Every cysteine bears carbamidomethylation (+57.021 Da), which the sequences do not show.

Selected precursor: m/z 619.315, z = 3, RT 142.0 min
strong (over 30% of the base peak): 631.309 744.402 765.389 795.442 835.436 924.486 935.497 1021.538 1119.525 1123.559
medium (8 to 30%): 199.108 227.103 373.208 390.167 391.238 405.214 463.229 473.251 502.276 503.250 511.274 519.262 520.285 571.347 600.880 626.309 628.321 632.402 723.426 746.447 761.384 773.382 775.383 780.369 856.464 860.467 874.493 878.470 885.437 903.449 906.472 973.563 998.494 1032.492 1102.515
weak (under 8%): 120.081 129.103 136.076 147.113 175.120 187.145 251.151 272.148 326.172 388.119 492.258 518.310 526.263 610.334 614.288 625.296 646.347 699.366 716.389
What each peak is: 147.113 is y1; 373.208 is y3; 625.296 is y5; 835.436 is y7; 998.494 is y8; 129.103 is y1-H2O; 492.258 is y4-H2O; 136.076 is Imm-Y
Peptide call: NLQEM[Oxidation]ILYPIDHPEK
Match confidence: 90%
Mods: oxidation on M5
Explained intensity: 9%
Observed mass: 1854.923 Da
Order taken from the database: N1-L7, P9-I10, D11-H12, P13-E14
Probably mixed in: LGMGLFVTENR [z=2] - 175.120 is y1; 765.389 is y6; 878.470 is y7; 935.497 is y8; 1123.559 is y10

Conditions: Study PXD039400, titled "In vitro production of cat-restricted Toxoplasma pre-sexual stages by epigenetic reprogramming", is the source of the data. Species listed for the study: Homo sapiens and Toxoplasma gondii RH. The proteins had been digested by trypsin. The spectra were recorded on Q Exactive HF.